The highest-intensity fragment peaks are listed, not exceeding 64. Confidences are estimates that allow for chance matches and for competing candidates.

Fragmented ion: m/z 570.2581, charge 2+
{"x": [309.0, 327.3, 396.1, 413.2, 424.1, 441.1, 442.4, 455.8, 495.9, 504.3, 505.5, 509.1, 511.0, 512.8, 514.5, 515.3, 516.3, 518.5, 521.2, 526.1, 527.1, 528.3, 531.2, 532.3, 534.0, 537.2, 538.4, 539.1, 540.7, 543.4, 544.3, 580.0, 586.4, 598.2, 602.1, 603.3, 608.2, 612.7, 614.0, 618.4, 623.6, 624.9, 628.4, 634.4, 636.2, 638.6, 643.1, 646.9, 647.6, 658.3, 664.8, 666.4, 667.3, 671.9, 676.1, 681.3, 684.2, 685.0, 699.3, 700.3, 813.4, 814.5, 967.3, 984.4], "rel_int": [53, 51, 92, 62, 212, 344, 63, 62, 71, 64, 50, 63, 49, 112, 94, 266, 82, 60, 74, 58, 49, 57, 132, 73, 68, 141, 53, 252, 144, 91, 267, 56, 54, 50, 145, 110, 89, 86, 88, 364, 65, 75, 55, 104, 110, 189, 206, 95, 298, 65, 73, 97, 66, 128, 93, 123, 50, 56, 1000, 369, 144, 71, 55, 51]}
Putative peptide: DPNNPSPYVH
Confidence: 0.99
Chemical formula: C50H70N14O17
Precursor mass error: -2.4 ppm
Explained intensity: 41%
Cleavages seen: 6 of 9
Source protein: 1,3-beta-glucan synthase component bgs4 (bgs4, O74475)
Location: 1656-1665
Precursor neutral mass: 1138.502 Da
Identified fragments:
b3-H2O	309.0
a4	413.2
b4-NH3	424.1
b4	441.1
y9++	512.8
y4	515.3
y4 iso1	516.3
b5-NH3	521.2
y5	602.1
b6-NH3	608.2
y6-H2O	681.3
y6	699.3
y6 iso1	700.3
y7	813.4
y7 iso1	814.5
b9-NH3	967.3
b9	984.4

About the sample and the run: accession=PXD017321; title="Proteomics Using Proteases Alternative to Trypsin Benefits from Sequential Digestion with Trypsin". The sample under study is from Schizosaccharomyces pombe OY26. Conditions of this sample: strain: oy26; material: whole cell lysate; extract: in-gel digest with AspN. Digest: Asp-N. Instrument used: LTQ Orbitrap Elite. Fragmentation used: CID. Fragment m/z values are accurate only to about 0.5.